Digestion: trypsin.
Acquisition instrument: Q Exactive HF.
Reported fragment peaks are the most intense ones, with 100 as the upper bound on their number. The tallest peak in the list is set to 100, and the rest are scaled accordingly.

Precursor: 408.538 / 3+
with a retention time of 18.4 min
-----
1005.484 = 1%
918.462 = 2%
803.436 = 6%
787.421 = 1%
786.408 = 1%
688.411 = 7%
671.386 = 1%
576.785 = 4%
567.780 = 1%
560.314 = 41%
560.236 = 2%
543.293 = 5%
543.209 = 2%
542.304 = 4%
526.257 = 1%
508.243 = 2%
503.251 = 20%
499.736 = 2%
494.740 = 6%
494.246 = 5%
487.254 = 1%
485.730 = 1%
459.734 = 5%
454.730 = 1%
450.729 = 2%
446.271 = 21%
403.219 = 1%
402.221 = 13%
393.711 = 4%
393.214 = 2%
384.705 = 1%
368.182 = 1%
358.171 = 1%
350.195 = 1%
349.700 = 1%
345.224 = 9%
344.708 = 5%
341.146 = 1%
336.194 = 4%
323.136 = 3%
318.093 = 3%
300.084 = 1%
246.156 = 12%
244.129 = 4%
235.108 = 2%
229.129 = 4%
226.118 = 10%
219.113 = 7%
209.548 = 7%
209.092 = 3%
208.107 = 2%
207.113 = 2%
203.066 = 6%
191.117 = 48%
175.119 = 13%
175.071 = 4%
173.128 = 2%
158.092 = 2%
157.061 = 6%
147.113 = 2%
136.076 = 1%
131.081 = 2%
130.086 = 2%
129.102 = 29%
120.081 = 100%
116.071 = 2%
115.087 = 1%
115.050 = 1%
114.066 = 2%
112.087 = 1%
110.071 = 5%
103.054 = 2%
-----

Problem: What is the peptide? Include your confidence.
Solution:
1) AFSDDKNTVAR (high, 99%)

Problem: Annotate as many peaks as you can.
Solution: 120.081 imm F | 191.117 a2+ | 560.314 y5+ | 446.271 y4+ | 503.251 y9++ | 175.119 y1+ | 402.221 y7++ | 246.156 y2+ | 345.224 y3+ | 219.113 b2+ | 688.411 y6+ | 203.066 internal SD | 803.436 y7+ | 494.740 y9-NH3++ | 543.293 y5-NH3+ | 494.246 y9-H2O++ | 344.708 y6++ | 459.734 y8++ | 229.129 y2-NH3+ | 244.129 internal DK | 576.785 y10++ | 175.071 internal SD-CO | 336.194 y6-NH3++ | 393.711 y7-NH3++ | 542.304 y5-H2O+ | 318.093 internal SDD | 207.113 internal FS-CO | 393.214 y7-H2O++ | 158.092 y1-NH3+ | 918.462 y8+ | 450.729 y8-H2O++ | 235.108 internal FS | 786.408 y7-NH3+ | 300.084 internal SDD-H2O | 671.386 y6-NH3+ | 112.087 imm R-NH3 | 567.780 y10-H2O++ | 358.171 internal DKN

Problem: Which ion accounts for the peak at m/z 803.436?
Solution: You are looking at y7+ at m/z 803.436, which corresponds to the last 7 residues (DKNTVAR), charge 1+.

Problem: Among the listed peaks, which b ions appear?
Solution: b2.

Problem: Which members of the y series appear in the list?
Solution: y1, y2, y3, y4, y5, y6, y7, y8, y9 and y10.

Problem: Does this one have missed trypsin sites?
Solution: Missed sites: 1, after K6.